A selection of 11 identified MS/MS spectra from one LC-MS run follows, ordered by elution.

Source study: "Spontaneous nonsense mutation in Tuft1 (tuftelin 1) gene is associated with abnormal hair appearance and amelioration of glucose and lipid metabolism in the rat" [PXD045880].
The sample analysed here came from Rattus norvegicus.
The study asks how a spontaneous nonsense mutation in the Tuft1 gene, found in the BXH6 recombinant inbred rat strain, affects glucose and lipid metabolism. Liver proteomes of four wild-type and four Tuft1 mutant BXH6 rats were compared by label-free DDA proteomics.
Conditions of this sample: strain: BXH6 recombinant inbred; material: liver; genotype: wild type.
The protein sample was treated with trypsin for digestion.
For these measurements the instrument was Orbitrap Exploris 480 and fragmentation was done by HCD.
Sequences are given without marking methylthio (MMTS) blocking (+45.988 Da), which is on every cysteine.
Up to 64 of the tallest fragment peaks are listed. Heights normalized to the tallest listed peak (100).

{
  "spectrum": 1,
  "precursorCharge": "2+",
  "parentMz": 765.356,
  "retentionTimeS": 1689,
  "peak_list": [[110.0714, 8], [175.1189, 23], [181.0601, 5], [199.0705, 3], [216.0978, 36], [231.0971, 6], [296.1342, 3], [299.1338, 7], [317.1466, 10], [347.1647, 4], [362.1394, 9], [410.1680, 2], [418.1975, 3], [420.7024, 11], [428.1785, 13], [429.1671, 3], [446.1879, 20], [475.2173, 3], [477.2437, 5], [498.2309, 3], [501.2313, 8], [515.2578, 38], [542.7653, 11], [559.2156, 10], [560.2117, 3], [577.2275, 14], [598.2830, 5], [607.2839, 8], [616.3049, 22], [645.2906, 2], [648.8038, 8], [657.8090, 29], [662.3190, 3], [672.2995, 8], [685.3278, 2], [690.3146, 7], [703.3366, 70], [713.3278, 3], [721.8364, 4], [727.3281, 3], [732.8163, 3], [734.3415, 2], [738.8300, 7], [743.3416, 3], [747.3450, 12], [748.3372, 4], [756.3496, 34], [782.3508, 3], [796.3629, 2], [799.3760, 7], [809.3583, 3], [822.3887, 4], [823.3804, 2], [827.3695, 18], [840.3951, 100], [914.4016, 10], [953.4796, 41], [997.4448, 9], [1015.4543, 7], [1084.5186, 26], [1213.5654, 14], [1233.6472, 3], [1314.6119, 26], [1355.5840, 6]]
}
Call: SQTEMLHSTPAGDR
Confidence: 0.99
Close rivals: nothing close
Explained intensity: 90% | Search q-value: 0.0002 | Observed mass: 1528.697 Da | Order taken from the database: P10-A11, G12-D13
Matched peaks:
imm H 110.0714
y1 175.1189
b2-NH3 199.0705
b2 216.0978
int TE 231.0971
b3-H2O 299.1338
b3 317.1466
y3 347.1647
int TEM 362.1394
y8²⁺ 420.7024
b4-H2O 428.1785
b4 446.1879
y9²⁺ 477.2437
y5-NH3 498.2309
y5 515.2578
y10²⁺ 542.7653
b5-H2O 559.2156
b5 577.2275
y11²⁺ 607.2839
y6 616.3049
y12-H2O²⁺ 648.8038
y12²⁺ 657.8090
a6 662.3190
b6-H2O 672.2995
y7-H2O 685.3278
b6 690.3146
y7 703.3366
y13-NH3²⁺ 713.3278
y13²⁺ 721.8364
prec-H2O²⁺ 756.3496
a7 799.3760
b7-H2O 809.3583
y8-H2O 822.3887
b7 827.3695
y8 840.3951
b8 914.4016
y9 953.4796
b9-H2O 997.4448
b9 1015.4543
y10 1084.5186
y11 1213.5654
y12 1314.6119
b13 1355.5840

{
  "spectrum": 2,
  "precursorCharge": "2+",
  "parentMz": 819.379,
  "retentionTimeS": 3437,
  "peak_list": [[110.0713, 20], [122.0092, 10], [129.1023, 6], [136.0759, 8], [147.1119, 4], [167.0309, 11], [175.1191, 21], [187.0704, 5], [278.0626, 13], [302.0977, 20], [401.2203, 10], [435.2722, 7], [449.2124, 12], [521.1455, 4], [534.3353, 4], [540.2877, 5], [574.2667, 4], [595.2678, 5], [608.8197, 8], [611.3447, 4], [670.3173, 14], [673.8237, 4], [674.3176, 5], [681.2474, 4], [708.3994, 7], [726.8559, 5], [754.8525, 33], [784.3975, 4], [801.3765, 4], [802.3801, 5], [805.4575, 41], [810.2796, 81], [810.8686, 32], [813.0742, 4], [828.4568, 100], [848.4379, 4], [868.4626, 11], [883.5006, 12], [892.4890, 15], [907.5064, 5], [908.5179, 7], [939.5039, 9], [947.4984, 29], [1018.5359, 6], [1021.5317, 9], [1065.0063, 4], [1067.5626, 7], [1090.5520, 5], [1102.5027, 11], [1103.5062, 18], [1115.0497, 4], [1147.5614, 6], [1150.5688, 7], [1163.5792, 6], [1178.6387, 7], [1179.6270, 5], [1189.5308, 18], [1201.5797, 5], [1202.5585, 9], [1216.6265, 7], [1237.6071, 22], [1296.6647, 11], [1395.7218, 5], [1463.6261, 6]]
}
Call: DADVSEESPPPLPER
Confidence: 0.90
Close rivals: nothing close
Explained intensity: 24% | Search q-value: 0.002 | Observed mass: 1636.743 Da | Order taken from the database: D1-A2, P11-L12, P13-E14
Matched peaks:
y1 175.1191
b2 187.0704
b3 302.0977
y3 401.2203
y5 611.3447
y6 708.3994
y7 805.4575
prec-NH3²⁺ 810.8686
y8 892.4890
y9 1021.5317
y10 1150.5688
y11 1237.6071

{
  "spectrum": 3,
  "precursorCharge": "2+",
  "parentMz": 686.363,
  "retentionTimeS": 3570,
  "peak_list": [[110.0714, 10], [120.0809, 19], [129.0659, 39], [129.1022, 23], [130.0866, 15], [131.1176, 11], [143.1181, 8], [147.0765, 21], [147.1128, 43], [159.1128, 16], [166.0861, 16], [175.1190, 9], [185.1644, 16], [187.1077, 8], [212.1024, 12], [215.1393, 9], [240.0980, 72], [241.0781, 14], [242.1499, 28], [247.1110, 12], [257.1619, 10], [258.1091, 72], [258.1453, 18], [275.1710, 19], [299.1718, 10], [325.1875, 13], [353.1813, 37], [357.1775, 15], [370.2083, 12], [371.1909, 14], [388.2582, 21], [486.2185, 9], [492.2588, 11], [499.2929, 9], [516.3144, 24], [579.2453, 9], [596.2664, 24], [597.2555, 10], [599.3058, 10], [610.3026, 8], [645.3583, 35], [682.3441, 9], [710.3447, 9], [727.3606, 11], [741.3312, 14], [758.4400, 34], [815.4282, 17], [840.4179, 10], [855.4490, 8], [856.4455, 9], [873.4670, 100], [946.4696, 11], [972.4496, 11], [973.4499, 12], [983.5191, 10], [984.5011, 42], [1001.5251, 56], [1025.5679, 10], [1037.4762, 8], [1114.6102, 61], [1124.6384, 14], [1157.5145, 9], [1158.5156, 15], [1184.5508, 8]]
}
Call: EQLQDLEQLQK
Confidence: 0.99
Close rivals: nothing close
Explained intensity: 66% | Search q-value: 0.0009 | Observed mass: 1370.711 Da | Order taken from the database: E1-Q2
Matched peaks:
y1-H2O 129.1022
y1-NH3 130.0866
y1 147.1128
b2-H2O 240.0980
int QL 242.1499
y2-H2O 257.1619
b2 258.1091
y2-NH3 258.1453
y2 275.1710
b3-H2O 353.1813
int LQD 357.1775
int QLQ 370.2083
b3 371.1909
y3 388.2582
int QDLE 486.2185
y8-H2O²⁺ 492.2588
y4 516.3144
b5-H2O 596.2664
b5-NH3 597.2555
y5 645.3583
b6 727.3606
y6 758.4400
y7-H2O 855.4490
y7-NH3 856.4455
y7 873.4670
y8-H2O 983.5191
y8-NH3 984.5011
y8 1001.5251
y9 1114.6102

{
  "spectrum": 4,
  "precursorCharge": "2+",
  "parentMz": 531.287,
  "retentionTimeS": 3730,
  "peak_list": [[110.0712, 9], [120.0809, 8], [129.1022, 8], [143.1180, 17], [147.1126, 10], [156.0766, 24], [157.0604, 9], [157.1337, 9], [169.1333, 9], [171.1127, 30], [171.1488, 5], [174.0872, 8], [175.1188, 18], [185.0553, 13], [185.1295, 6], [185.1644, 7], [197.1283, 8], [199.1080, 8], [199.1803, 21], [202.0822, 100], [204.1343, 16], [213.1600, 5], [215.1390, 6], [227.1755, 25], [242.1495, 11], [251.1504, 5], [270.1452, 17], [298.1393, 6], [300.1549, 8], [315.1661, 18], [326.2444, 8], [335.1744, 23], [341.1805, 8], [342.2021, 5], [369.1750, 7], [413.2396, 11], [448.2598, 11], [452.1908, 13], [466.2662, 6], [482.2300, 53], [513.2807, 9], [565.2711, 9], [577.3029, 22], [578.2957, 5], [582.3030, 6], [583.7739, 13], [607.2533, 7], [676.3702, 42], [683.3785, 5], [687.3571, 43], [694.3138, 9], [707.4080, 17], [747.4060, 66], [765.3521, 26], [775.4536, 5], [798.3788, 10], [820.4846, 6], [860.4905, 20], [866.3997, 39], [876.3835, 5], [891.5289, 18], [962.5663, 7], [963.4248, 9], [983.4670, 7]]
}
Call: SNIAVEIMGK
Confidence: 0.99
Close rivals: nothing close
Explained intensity: 40% | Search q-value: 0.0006 | Observed mass: 1060.559 Da | Order taken from the database: S1-N2
Matched peaks:
y1-H2O 129.1022
y1 147.1126
a2 174.0872
b2-NH3 185.0553
b2 202.0822
y2 204.1343
b3-NH3 298.1393
int AVE 300.1549
b3 315.1661
y3 335.1744
int VEI 342.2021
b4-NH3 369.1750
int IAVE 413.2396
y4 448.2598
y5 577.3029
y6 676.3702
y7 747.4060
y8 860.4905

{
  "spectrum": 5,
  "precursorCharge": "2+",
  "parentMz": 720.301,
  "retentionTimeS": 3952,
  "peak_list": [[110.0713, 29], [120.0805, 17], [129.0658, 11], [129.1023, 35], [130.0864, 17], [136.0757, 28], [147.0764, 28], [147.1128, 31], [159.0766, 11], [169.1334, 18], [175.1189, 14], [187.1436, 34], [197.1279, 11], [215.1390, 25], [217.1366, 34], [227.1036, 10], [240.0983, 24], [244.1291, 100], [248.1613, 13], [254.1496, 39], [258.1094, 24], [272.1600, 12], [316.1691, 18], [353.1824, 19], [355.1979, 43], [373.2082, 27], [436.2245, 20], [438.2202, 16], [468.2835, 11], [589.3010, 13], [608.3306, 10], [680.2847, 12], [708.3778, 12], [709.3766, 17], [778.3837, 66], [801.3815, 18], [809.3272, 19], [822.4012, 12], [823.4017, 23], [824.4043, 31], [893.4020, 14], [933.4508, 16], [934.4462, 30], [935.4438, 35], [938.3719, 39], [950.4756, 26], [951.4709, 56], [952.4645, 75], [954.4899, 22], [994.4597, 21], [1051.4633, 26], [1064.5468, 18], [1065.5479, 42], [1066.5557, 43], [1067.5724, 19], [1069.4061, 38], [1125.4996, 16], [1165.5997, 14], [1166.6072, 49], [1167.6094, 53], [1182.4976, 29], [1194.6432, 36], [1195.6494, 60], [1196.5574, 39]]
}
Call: EQLMEENECLR
Confidence: 0.90
Close rivals: nothing close
Explained intensity: 12% | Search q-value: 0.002 | Observed mass: 1438.587 Da | Order taken from the database: E1-Q2, N7-L10
Matched peaks:
y1 175.1189
b2-H2O 240.0983
b2 258.1094
b3-H2O 353.1824
y5 680.2847
y6 809.3272
y7 938.3719
y8 1069.4061
y9 1182.4976

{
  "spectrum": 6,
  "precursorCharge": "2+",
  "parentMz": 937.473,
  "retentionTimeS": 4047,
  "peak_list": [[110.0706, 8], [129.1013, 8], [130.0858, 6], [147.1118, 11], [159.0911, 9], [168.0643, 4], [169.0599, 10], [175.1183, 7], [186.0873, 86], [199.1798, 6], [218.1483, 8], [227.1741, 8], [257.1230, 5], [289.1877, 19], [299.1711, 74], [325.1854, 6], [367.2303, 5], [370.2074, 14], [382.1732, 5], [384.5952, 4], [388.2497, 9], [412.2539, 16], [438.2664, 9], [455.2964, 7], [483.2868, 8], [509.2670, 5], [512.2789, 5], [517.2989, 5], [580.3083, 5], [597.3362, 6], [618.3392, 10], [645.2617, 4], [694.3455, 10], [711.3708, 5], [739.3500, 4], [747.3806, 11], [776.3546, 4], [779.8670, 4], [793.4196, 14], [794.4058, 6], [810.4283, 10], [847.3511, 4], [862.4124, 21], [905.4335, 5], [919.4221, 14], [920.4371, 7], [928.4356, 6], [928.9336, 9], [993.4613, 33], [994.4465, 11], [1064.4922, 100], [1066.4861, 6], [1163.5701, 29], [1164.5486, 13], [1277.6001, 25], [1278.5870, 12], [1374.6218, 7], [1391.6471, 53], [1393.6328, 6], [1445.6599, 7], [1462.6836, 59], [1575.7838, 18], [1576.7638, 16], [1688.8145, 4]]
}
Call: GQILANNVAMDETEVAAK
Confidence: 0.99
Close rivals: nothing close
Explained intensity: 76% | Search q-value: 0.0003 | Observed mass: 1872.931 Da | Order taken from the database: G1-Q2
Matched peaks:
y1-H2O 129.1013
y1-NH3 130.0858
y1 147.1118
b2-NH3 169.0599
b2 186.0873
int IL-CO 199.1798
y2 218.1483
int IL 227.1741
y3 289.1877
b3 299.1711
y4 388.2497
b4 412.2539
a5 455.2964
b5 483.2868
y5 517.2989
b6-NH3 580.3083
b6 597.3362
y6 618.3392
b7-NH3 694.3455
b7 711.3708
y7 747.3806
y15-NH3²⁺ 779.8670
b8-NH3 793.4196
y8 862.4124
y9 993.4613
y10 1064.4922
y11 1163.5701
y12 1277.6001
y13-NH3 1374.6218
y13 1391.6471
y14-NH3 1445.6599
y14 1462.6836
y15 1575.7838

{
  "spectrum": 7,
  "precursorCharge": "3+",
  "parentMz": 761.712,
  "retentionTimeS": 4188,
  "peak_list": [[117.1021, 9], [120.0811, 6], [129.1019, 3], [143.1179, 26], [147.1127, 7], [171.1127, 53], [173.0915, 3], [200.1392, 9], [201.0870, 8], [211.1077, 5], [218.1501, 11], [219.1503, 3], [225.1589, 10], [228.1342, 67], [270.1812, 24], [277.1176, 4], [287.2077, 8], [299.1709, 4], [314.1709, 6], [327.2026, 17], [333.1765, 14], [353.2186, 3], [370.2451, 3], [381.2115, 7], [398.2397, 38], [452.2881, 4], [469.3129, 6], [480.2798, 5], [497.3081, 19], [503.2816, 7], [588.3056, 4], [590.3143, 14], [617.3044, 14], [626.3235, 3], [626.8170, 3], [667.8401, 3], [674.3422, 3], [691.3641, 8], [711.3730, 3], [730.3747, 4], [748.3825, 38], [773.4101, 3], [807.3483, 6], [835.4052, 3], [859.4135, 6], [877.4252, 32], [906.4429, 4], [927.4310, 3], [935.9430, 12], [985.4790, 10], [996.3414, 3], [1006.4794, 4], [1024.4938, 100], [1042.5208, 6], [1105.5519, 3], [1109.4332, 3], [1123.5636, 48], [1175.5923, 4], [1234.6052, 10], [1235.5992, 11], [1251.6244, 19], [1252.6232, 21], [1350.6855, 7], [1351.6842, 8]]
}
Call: EAIVNSCVFVHQTLHQANAR
Confidence: 0.90
Close rivals: nothing close
Explained intensity: 8% | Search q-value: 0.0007 | Observed mass: 2282.114 Da | Order taken from the database: E1-A2, N5-S6, C7-V8, F9-V10, H11-R20
Matched peaks:
imm F 120.0811
a2 173.0915
b2 201.0870
b3 314.1709
y10²⁺ 588.3056
y12²⁺ 711.3730
y14²⁺ 835.4052
y16-NH3²⁺ 927.4310
y16²⁺ 935.9430
y17²⁺ 985.4790
y10 1175.5923

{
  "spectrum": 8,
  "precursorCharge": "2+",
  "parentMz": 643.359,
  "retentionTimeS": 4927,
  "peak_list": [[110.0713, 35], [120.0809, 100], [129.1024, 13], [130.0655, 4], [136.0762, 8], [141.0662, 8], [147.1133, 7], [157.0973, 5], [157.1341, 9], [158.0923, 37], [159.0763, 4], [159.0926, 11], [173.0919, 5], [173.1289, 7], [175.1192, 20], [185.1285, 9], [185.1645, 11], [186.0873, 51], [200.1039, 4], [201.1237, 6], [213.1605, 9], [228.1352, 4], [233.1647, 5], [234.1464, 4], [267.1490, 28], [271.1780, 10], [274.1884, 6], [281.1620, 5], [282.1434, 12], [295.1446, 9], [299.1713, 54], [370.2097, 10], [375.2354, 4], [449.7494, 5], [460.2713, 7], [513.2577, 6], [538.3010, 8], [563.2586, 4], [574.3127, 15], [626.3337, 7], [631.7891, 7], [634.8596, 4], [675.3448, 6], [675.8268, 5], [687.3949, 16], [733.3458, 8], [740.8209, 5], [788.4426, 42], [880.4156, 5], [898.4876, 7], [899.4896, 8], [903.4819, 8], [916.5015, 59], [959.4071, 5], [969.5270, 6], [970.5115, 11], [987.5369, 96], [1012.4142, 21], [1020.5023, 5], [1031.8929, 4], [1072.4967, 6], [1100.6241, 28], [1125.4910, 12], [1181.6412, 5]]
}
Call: NALAQTLNWVR
Confidence: 0.99
Close rivals: nothing close
Explained intensity: 57% | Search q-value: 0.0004 | Observed mass: 1284.703 Da | Order taken from the database: N1-A2
Matched peaks:
int AL-CO 157.1341
a2 158.0923
imm W 159.0926
y1 175.1192
int AL 185.1285
b2 186.0873
int AQ 200.1039
int LN 228.1352
a3 271.1780
y2 274.1884
b3-H2O 281.1620
b3-NH3 282.1434
b3 299.1713
b4 370.2097
y7-H2O²⁺ 449.7494
y3 460.2713
y4 574.3127
y5 687.3949
y6 788.4426
y7-H2O 898.4876
y7-H2O M+1 899.4896
y7 916.5015
y8-H2O 969.5270
y8-NH3 970.5115
y8 987.5369
y9 1100.6241

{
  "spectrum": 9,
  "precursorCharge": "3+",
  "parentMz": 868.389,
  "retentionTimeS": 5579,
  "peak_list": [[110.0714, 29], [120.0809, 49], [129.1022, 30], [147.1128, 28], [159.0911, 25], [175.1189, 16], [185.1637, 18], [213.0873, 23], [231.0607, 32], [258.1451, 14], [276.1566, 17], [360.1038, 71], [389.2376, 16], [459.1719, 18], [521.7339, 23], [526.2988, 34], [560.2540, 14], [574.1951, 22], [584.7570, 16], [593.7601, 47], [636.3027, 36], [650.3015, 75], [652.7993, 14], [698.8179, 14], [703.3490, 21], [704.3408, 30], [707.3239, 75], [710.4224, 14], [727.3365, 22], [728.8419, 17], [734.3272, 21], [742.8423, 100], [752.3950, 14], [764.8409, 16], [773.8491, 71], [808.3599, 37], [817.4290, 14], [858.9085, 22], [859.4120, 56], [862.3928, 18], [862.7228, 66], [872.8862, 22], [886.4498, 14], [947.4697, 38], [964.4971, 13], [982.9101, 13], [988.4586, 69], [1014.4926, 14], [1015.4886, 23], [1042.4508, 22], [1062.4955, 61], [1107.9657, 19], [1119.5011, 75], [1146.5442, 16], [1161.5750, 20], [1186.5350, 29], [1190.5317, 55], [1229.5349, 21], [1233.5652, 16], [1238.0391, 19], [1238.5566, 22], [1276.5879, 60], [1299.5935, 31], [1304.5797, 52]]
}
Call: KPDRDDWESGLNAMECALHLEK
Confidence: 0.90
Close rivals: nothing close
Explained intensity: 63% | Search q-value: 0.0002 | Observed mass: 2602.145 Da | Order taken from the database: P2-D6, W7-E8, S9-G10
Matched peaks:
imm H 110.0714
y1-H2O 129.1022
y1 147.1128
imm W 159.0911
int PD 213.0873
int DD 231.0607
y2-H2O 258.1451
y2 276.1566
y3 389.2376
b8²⁺ 521.7339
y4 526.2988
y9²⁺ 560.2540
b10-H2O²⁺ 584.7570
b10²⁺ 593.7601
b11²⁺ 650.3015
y11²⁺ 652.7993
b12-NH3²⁺ 698.8179
b12²⁺ 707.3239
y6 710.4224
b6 727.3365
y13-H2O²⁺ 728.8419
b13-NH3²⁺ 734.3272
b13²⁺ 742.8423
b14²⁺ 808.3599
y7 859.4120
prec-H2O³⁺ 862.3928
prec-NH3³⁺ 862.7228
b15²⁺ 872.8862
b17²⁺ 982.9101
y8 988.4586
b8 1042.4508
b19²⁺ 1107.9657
y9 1119.5011
y10 1190.5317
y21-NH3²⁺ 1229.5349
y21²⁺ 1238.0391
b11 1299.5935
y11 1304.5797

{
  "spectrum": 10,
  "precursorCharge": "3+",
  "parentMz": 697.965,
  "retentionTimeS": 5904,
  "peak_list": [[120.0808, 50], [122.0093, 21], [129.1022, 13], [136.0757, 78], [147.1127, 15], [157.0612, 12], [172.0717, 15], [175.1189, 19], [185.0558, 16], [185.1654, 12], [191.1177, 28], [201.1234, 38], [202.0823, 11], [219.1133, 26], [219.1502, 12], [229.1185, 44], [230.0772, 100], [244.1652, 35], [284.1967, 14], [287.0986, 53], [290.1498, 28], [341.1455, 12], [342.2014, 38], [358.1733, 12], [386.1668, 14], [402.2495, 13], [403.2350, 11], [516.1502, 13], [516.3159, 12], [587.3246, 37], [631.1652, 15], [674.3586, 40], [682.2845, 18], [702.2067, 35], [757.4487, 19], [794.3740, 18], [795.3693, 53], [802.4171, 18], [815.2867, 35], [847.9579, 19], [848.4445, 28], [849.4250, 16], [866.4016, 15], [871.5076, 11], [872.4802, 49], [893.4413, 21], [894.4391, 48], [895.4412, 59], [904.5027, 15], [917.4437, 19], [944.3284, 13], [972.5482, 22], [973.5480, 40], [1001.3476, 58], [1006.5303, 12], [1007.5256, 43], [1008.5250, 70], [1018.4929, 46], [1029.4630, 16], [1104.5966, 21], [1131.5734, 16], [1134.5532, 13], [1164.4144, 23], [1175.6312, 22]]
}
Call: CSYTEEAQCIDGTIEIPK
Confidence: 0.90
Close rivals: nothing close
Explained intensity: 16% | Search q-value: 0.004 | Observed mass: 2090.873 Da | Order taken from the database: C1-Q8, C9-I10, G12-I16
Matched peaks:
a1 122.0093
y1-H2O 129.1022
imm Y 136.0757
y1 147.1127
y2 244.1652
y6-NH3²⁺ 342.2014
y7 757.4487
y8 872.4802
y10 1134.5532
Probable second peptide in the scan: DLLVTGAYEITDQSGGAGGLR (3+, m/z 698.36): y1 175.1189, b2 229.1185, y7 587.3246, y8 674.3586, y9 802.4171, y10 917.4437, y11 1018.4929, y12 1131.5734

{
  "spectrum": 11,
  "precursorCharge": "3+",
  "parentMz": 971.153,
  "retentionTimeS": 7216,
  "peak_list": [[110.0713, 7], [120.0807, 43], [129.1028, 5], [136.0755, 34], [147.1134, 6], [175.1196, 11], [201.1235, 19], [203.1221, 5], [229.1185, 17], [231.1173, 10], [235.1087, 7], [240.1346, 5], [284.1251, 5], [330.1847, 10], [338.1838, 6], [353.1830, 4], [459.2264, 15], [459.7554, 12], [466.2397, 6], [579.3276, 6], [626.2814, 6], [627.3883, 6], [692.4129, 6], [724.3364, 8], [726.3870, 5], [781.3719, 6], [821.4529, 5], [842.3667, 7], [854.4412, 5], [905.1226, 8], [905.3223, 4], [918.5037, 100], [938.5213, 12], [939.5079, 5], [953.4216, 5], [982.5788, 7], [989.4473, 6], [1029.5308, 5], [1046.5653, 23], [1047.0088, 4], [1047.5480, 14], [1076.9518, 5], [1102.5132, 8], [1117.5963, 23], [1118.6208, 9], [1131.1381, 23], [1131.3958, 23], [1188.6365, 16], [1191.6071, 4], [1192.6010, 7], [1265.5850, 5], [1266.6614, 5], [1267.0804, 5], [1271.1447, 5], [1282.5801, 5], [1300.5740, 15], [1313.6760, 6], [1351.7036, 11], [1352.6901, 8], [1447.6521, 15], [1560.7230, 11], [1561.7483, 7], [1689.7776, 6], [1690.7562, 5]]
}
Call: MVVEPGLQDDSEFLYAAQPELLQYR
Confidence: 0.99
Close rivals: nothing close
Explained intensity: 65% | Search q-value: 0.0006 | Observed mass: 2910.437 Da | Order taken from the database: M1-V2, P5-L7, D9-E12
Matched peaks:
imm F 120.0807
imm Y 136.0755
y1 175.1196
int VE-CO 201.1235
a2 203.1221
int VE 229.1185
b2 231.1173
int YA 235.1087
int EPG 284.1251
b3 330.1847
y2 338.1838
b4 459.2264
y7²⁺ 459.7554
y3 466.2397
y4 579.3276
int PGLQDD 626.2814
y5 692.4129
b7 726.3870
y6 821.4529
b8 854.4412
y7 918.5037
y8-NH3 1029.5308
y8 1046.5653
y9 1117.5963
y10 1188.6365
b12-H2O 1282.5801
b12 1300.5740
y11 1351.7036
b13 1447.6521
b14 1560.7230